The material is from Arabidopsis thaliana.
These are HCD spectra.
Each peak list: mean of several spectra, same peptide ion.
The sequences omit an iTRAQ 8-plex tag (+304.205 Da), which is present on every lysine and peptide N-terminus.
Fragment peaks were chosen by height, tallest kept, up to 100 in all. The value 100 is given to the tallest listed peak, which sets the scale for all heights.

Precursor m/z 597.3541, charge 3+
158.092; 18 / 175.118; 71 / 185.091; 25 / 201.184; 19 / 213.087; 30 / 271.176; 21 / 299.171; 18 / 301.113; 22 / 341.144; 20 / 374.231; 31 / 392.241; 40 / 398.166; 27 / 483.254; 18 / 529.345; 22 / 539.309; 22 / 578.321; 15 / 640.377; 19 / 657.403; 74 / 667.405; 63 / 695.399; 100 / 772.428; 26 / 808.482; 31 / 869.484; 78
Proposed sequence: SFGVLIPDQGIALR (prob. 99%)
Mods: only the fixed ones
Monoisotopic mass: 1789.0405 Da
Share of listed intensity explained: 92%
Backbone bonds with an ion: 9 of 13
Protein match: 2-Cys peroxiredoxin BAS1-like, chloroplastic (At5g06290, Q9C5R8)
Protein positions: 189-202
Taxon: Arabidopsis thaliana
Order not fixed by the main ion series: G3-V4, G10-L13
Assignments: y1-NH3 at 158.092; y1 at 175.118; internal PD-CO at 185.091; internal PD at 213.087; y2-NH3 at 271.176; internal QGI at 299.171; internal DQG at 301.113; internal PDQ at 341.144; b1 at 392.241; internal PDQG at 398.166; y5 at 529.345; b2 at 539.309; b3-H2O at 578.321; y6-NH3 at 640.377; y6 at 657.403; a4 at 667.405; b4 at 695.399; y7 at 772.428; b5 at 808.482; y8 at 869.484